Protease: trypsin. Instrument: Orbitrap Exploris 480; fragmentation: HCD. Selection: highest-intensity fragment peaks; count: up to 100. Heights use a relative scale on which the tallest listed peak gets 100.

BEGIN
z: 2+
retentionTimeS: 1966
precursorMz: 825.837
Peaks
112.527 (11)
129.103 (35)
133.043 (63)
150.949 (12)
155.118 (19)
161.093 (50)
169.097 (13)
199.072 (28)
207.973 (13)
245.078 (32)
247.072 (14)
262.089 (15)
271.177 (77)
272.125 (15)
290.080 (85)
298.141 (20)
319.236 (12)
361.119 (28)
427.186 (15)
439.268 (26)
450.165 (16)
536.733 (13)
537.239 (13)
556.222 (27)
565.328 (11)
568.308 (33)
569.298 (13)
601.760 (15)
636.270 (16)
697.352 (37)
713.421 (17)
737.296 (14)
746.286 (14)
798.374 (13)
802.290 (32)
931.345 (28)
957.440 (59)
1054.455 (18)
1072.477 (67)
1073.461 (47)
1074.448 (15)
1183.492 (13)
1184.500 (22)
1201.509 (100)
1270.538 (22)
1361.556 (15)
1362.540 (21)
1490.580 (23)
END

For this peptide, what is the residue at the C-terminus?
Alanine, i.e. A.

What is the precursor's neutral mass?
Computed: 1649.659 Da. Method: (m/z − 1.00728) × 2.

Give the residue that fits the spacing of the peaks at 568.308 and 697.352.
With a residue mass of 129.043, glutamate (E) matches the gap of 129.044.

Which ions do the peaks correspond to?
y2+ +AA 161.09 | y4+ +C[Carbamidomethyl]E 450.17 | b3+ +KAA 271.18 | b5+ +PA 439.27 | b6+ +E 568.31 | b7+ +E 697.35 | b9+ +EM 957.44 | b10+ +D 1072.48 | b10++ 536.73 | b11+ +E 1201.51 | b12+ +C[Carbamidomethyl] 1361.56 | b13+ +E 1490.58 | y3-H2O+ 272.13 | b10-H2O+ 1054.46 | b11-H2O+ 1183.49 | b11-NH3+ 1184.50 | AP internal 169.10 | DE internal 245.08 | EC[Carbamidomethyl] internal 290.08 | PAE internal 298.14 | C[Carbamidomethyl]EA internal 361.12 | PAEE internal 427.19 | immonium C(cam) 133.04 | b10++ isotope 537.24

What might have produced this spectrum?
KAAPAEEEMDEC[Carbamidomethyl]EAA (prob. 0.99)

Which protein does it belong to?
Elongation factor 1-gamma (eef1g, Q6PE25), residues 260 to 274.

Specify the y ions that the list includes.
y2 and y4.

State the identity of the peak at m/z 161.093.
m/z 161.093, ion y2+, the last 2 residues (AA), charge 1+.

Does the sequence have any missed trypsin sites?
It contains 1, located after K1.